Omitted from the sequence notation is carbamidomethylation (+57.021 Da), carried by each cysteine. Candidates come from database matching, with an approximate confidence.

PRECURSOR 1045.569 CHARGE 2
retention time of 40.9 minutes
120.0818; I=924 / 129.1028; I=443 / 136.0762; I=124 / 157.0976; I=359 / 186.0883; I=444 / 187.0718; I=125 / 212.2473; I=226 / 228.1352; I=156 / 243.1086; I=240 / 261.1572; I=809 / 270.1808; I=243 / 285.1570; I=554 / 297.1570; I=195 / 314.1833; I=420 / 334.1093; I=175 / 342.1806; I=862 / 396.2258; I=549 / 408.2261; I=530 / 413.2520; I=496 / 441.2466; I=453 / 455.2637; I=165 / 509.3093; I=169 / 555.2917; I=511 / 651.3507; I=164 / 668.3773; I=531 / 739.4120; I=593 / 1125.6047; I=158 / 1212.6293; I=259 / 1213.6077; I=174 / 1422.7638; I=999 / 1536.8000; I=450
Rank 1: VGQGVINPLSSEAVALFFNK
Assignment confidence: confident
Modifications: none; Elemental formula: C96H152N24O28; Calculated mass: 2089.1208 Da; Source protein: Scleritin (I1VRM5); Location: 37-56
Peak labels: 120.0818 is imm(F), 129.1028 is a2, 157.0976 is b2, 186.0883 is int(GQ), 228.1352 is int(IN), 243.1086 is int(GQG), 261.1572 is y2, 270.1808 is int(GVI), 285.1570 is b3, 314.1833 is a4, 342.1806 is b4, 408.2261 is y3, 413.2520 is a5, 441.2466 is b5, 555.2917 is y4, 651.3507 is b7-NH3, 668.3773 is b7, 739.4120 is y6, 1125.6047 is y10, 1212.6293 is y11, 1422.7638 is b15, 1536.8000 is y14

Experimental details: Source organism: Corallium rubrum. Sample conditions: material: sclerites; extract: insoluble organic matrix (acetic acid insoluble); setting: aquarium-cultured colonies, 18 °C seawater. The proteins were cleaved with trypsin. Instrument for these spectra: Q Exactive HF.